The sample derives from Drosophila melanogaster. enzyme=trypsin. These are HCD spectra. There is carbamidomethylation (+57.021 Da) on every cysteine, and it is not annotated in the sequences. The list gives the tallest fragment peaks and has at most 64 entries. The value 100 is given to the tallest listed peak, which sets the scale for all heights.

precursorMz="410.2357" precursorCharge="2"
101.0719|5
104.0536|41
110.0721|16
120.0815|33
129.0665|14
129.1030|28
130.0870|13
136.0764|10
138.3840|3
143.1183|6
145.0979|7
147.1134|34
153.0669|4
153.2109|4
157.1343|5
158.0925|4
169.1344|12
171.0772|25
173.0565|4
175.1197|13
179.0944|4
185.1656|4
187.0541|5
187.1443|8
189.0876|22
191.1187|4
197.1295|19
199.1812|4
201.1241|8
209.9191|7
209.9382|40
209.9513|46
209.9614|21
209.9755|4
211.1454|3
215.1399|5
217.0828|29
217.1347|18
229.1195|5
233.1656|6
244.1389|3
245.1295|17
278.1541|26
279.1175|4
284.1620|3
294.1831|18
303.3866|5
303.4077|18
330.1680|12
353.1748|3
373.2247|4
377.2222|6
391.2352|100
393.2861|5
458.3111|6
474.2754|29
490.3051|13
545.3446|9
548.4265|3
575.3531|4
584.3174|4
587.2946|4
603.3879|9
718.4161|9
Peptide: TDLVPFK (high, 99%)
Mods: none
Formula: C39H62N8O11
Mass error: +3.7 ppm
Intensity explained: 38%
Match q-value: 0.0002
Protein's organism: Drosophila melanogaster
Termini: one end was not made by the enzyme
Order not fixed by the main ion series: none
Fragment ions:
101.0719|5 unassigned
104.0536|41 unassigned
110.0721|16 unassigned
120.0815|33 immonium F
129.0665|14 unassigned
129.1030|28 y1-H2O
130.0870|13 y1-NH3
136.0764|10 unassigned
138.3840|3 unassigned
143.1183|6 unassigned
145.0979|7 unassigned
147.1134|34 y1
153.0669|4 unassigned
153.2109|4 unassigned
157.1343|5 unassigned
158.0925|4 unassigned
169.1344|12 unassigned
171.0772|25 unassigned
173.0565|4 unassigned
175.1197|13 unassigned
179.0944|4 unassigned
185.1656|4 unassigned
187.0541|5 unassigned
187.1443|8 unassigned
189.0876|22 a2
191.1187|4 unassigned
197.1295|19 unassigned
199.1812|4 unassigned
201.1241|8 unassigned
209.9191|7 unassigned
209.9382|40 unassigned
209.9513|46 unassigned
209.9614|21 unassigned
209.9755|4 unassigned
211.1454|3 unassigned
215.1399|5 unassigned
217.0828|29 b2
217.1347|18 unassigned
229.1195|5 unassigned
233.1656|6 unassigned
244.1389|3 unassigned
245.1295|17 unassigned
278.1541|26 unassigned
279.1175|4 unassigned
284.1620|3 unassigned
294.1831|18 y2
303.3866|5 unassigned
303.4077|18 unassigned
330.1680|12 b3
353.1748|3 unassigned
373.2247|4 y3-H2O
377.2222|6 unassigned
391.2352|100 y3
393.2861|5 unassigned
458.3111|6 unassigned
474.2754|29 unassigned
490.3051|13 y4
545.3446|9 unassigned
548.4265|3 unassigned
575.3531|4 unassigned
584.3174|4 unassigned
587.2946|4 unassigned
603.3879|9 y5
718.4161|9 y6